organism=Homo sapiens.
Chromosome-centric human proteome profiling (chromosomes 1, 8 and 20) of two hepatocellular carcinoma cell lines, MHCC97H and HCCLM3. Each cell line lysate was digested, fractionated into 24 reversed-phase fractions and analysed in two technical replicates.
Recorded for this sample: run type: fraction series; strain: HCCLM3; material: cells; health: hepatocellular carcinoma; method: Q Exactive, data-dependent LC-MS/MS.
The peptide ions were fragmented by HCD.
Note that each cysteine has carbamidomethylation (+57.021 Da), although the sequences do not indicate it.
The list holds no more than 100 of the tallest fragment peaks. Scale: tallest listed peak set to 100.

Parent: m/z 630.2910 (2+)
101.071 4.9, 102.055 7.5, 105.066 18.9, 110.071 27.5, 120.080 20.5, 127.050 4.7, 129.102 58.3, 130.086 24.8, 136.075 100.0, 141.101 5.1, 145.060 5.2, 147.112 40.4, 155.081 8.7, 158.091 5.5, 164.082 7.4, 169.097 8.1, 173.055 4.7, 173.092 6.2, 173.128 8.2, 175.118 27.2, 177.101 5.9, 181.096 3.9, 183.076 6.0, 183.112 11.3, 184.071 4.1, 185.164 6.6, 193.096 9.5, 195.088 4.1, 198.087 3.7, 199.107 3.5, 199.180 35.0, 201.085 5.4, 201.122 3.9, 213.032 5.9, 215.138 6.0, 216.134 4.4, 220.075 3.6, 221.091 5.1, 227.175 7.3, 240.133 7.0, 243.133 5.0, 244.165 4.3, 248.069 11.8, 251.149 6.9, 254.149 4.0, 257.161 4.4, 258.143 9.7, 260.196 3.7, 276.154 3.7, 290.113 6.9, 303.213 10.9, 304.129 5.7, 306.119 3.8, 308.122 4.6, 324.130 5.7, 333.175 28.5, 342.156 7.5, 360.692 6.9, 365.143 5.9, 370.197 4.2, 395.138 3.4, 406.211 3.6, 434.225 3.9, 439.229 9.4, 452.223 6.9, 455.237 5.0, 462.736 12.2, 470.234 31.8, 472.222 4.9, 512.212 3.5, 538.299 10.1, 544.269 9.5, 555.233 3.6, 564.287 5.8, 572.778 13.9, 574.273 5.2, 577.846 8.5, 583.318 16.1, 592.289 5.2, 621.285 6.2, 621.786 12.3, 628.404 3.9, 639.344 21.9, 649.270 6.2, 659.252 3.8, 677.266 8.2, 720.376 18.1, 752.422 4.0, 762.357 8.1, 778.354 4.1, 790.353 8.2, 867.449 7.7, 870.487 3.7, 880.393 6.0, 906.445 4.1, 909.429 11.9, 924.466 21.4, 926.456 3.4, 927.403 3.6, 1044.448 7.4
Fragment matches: 136.075: imm. Y; 129.102: y1-H2O; 147.112: y1; 470.234: y4; 333.175: y3; 110.071: imm. H; 130.086: y1-NH3; 924.466: y8; 120.080: imm. F; 720.376: y6; 583.318: y5; 572.778: y10^2; 462.736: y8^2; 258.143: y2-H2O; 193.096: int. GY-CO; 544.269: y9^2; 790.353: b7; 677.266: b6; 762.357: a7; 867.449: y7; 102.055: imm. E; 342.156: int. GFH; 360.692: y6^2; 251.149: int. HL; 452.223: y4-H2O; 621.285: prec-H2O^2; 649.270: a6; 324.130: int. HGE; 145.060: a2; 221.091: int. GY; 455.237: int. GFHL; 173.055: b2; 308.122: a3; 195.088: int. HG; 434.225: y7^2; 659.252: b6-H2O; 306.119: int. HGE-H2O; 276.154: y2; 927.403: b8
Best hit: N[+0.9840]GYGFHLHGEK, probability 99%
Error: -4.5 ppm; Matched intensity: 57%; Bond coverage: 10 of 10; Source protein: Na(+)/H(+) exchange regulatory cofactor NHE-RF1 (NHERF1, O14745); Protein positions: 22-32; Species: Homo sapiens; Precursor neutral mass: 1258.567 Da